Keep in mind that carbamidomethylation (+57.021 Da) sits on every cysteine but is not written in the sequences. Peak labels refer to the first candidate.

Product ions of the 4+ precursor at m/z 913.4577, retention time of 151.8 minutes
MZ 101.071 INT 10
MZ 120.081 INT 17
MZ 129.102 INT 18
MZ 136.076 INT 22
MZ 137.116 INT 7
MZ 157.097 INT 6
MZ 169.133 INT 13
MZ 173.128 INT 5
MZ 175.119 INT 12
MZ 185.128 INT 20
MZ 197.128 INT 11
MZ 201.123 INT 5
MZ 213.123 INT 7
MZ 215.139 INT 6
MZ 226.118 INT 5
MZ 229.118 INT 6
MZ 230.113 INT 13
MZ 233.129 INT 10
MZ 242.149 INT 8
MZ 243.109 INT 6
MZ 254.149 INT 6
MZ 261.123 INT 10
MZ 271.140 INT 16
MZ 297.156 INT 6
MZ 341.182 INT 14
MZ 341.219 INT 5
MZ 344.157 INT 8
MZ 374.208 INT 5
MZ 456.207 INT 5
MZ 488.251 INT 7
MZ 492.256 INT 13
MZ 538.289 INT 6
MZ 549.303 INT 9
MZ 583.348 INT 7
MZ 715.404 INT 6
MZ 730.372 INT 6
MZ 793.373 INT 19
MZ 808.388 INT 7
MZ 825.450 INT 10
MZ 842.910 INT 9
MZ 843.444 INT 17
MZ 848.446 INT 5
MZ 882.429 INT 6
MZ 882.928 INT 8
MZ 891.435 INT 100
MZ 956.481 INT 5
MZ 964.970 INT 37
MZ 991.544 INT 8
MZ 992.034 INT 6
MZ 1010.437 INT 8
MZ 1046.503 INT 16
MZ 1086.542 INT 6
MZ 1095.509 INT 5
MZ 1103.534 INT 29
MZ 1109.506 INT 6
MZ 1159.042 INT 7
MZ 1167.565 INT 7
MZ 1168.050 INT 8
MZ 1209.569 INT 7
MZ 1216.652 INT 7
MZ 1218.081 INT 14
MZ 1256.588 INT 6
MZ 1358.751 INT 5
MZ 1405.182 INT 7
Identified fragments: 175.119 (y1+); 492.256 (y4+); 808.388 (y6+); 793.373 (y13++); 842.910 (y14++); 891.435 (y15++); 964.970 (y16++); 1046.503 (y17++); 1103.534 (y18++); 1218.081 (y20++); 229.118 (b2+); 715.404 (b7+); 1216.652 (b11+); 882.429 (y15-H2O++); 882.928 (y15-NH3++); 1159.042 (y19-NH3++); 1209.569 (y20-NH3++); 456.207 (b5-H2O+); 825.450 (b8-H2O+); 1086.542 (b10-NH3+); 201.123 (a2+); 129.102 (int VG-CO); 157.097 (int VG); 169.133 (int PV-CO); 197.128 (int PV); 215.139 (int IT); 226.118 (int QP); 230.113 (int TQ); 233.129 (int PY-CO); 243.109 (int QN); 254.149 (int PVG); 261.123 (int PY); 344.157 (int TQN); 374.208 (int PYI); 101.071 (immonium Q); 120.081 (immonium F); 136.076 (immonium Y)
Candidates, best first:
* LN[+0.9840]SASLKQPYITQNYFPVGTVVEYECRPGYR	85%
* none of these	15%
Mods: deamidation on N2 | Elemental formula: C165H248N42O50S | Theoretical neutral mass: 3649.7875 Da | Precursor mass error: +3.9 ppm | Explained intensity: 70% | Bonds covered: 12 of 30 | Protein: Complement decay-accelerating factor (CD55, P08174) | Order taken from the database: L1-N2, S3-K7, Q8-I11, T12-Q13, G19-E25, C26-R27, P28-Y30

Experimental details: Organism(s): Homo sapiens. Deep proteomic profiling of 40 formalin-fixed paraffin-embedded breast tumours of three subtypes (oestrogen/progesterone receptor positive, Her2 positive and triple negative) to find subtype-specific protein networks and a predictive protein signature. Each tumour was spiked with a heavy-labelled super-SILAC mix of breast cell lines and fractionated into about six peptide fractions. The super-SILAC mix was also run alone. The sample: material: breast tumour tissue (FFPE) spiked with super-SILAC mix. The proteins were cleaved with trypsin. Tandem mass spectra were obtained by HCD.